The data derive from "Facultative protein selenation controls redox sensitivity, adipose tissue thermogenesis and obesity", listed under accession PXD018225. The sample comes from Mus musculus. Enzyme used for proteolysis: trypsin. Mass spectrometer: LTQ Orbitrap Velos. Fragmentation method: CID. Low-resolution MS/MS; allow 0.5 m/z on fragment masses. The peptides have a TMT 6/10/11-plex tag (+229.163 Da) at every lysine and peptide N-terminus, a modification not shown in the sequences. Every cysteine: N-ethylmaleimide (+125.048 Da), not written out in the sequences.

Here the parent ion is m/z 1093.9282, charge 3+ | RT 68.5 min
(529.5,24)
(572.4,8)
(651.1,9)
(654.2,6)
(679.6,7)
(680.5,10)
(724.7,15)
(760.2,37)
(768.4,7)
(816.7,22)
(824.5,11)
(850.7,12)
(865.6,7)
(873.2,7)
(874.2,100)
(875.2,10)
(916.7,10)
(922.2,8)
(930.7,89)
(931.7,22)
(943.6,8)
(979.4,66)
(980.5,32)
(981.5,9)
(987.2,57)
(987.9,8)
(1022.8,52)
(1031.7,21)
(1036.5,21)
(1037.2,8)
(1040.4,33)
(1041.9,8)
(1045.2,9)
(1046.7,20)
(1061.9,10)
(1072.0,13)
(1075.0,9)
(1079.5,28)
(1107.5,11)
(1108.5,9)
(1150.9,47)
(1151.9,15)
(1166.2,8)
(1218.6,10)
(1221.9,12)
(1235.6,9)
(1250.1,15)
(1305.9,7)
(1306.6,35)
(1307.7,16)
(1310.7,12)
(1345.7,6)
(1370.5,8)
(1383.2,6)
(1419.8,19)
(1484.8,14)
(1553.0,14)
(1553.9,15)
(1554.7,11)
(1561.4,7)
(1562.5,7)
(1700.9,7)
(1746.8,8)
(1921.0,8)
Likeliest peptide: QKEVNENFAIDLIAQQPVNEVEHR via the M+1 peak
Match confidence: very strong
PTMs: only the fixed ones | From protein: NADH dehydrogenase [ubiquinone] iron-sulfur protein 6, mitochondrial (Ndufs6, P52503) | Location: 52-75 | Observed mass: 3278.763 Da (M+1 peak)
What each peak is: 874.2 is b11++ | 930.7 is b12++ | 979.4 is y8+ | 987.2 is b13++ | 1022.8 is b14++ | 1150.9 is b16++ | 760.2 is b9++ | 1306.6 is y11+ | 980.5 is y8+ 13C | 529.5 is b5++ | 816.7 is b10++ or a3+ | 1307.7 is y11+ 13C | 724.7 is b8++ | 1553.0 is b23++ | 1484.8 is b22++ | 824.5 is y14++ | 1107.5 is y9+ | 916.7 is y16++ | 1235.6 is y10+ | 651.1 is b7++ | 1370.5 is b20++ | 1746.8 is b11+ | 943.6 is b4+ | 1305.9 is b19++